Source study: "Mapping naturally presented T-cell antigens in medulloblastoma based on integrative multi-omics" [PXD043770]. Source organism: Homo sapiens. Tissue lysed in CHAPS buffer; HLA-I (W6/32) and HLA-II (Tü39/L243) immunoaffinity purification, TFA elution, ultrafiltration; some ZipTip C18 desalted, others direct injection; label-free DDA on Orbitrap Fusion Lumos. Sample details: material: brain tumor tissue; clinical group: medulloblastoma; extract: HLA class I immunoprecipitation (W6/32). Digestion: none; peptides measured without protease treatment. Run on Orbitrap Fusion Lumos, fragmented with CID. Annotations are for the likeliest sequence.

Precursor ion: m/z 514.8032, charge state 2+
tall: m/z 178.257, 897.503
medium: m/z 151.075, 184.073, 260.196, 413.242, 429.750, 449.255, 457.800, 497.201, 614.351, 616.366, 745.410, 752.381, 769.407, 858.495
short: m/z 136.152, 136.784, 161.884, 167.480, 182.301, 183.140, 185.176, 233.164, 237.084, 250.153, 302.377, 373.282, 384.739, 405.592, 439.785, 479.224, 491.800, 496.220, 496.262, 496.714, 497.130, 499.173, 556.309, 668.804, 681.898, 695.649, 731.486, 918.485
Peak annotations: y2 = 260.196 | y3 = 373.282 | y5 = 616.366 | y6 = 745.410 | y7 = 858.495 | y7(2+) = 429.750 | b4 = 413.242 | b7 = 769.407 | b8 = 897.503 | b8(2+) = 449.255 | b7-NH3 = 752.381
Top candidate: GLLENELKL
Match confidence: 99%
Error: +0.5 ppm
Backbone bonds with an ion: 6 of 8
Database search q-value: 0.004
Source protein: LIM and cysteine-rich domains protein 1 (LMCD1, Q9NZU5)
Neutral mass: 1027.592 Da
Order not shown by the fragments: G1-L2, N5-E6